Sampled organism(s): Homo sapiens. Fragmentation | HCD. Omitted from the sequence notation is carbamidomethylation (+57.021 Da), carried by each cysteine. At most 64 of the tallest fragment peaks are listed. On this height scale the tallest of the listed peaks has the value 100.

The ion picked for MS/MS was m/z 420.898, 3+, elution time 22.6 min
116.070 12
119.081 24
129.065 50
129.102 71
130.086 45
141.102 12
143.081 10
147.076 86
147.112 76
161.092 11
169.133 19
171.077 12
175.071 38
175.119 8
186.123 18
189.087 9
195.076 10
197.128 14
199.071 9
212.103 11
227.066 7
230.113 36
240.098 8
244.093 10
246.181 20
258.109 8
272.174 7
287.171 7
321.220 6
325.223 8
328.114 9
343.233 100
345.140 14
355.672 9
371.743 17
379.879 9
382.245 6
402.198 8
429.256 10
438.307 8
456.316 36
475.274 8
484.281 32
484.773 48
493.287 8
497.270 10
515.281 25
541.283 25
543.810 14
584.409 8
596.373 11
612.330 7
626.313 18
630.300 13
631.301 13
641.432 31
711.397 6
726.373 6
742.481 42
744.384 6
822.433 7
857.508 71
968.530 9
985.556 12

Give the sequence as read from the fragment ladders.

A precursor at m/z 420.898 with charge 3+ means a neutral mass of 1259.672 Da.

y ladder as read from the C-terminus, with water plus a proton (19.018) as the base:
y1 147.112: +128.094 = K
y2 246.181: +99.069 = V
y3 343.233: +97.052 = P
y4 456.316: +113.083 = L/I
y5 584.409: +128.093 = K
y6 641.432: +57.023 = G
y7 742.481: +101.049 = T
y8 857.508: +115.027 = D
y9 985.556: +128.048 = Q
Spacing between the final y ion and MH+: 275.12 = perhaps F + Q, or K + M(+15.99) (order unknown)

These singly charged ions give only part of the sequence: [275.12 Da]QDTGKLPVK. Any L could be I.

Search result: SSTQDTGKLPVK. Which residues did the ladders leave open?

275.12: SST, 275.112 by calculation
The peptide's calculated mass is 1259.672 Da.

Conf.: 99%
Peak identities: y1-H2O 129.102, y1-NH3 130.086, a2 147.076, y1 147.112, internal ST-CO 161.092, internal PV-CO 169.133, internal ST-H2O 171.077, b2 175.071, internal GK 186.123, internal ST 189.087, internal PV 197.128, internal TQ-H2O 212.103, internal TQ 230.113, internal QD 244.093, y2 246.181, b3-H2O 258.109, internal TGK 287.171, y6^2 321.220, y3-H2O 325.223, y3 343.233, internal TQD 345.140, y7^2 371.743, internal DTGK 402.198, y8^2 429.256, y4-H2O 438.307, y4 456.316, y9-H2O^2 484.281, y9-NH3^2 484.773, y9^2 493.287, y10^2 543.810, y5 584.409, y6 641.432, y7 742.481, y8 857.508, y9-NH3 968.530, y9 985.556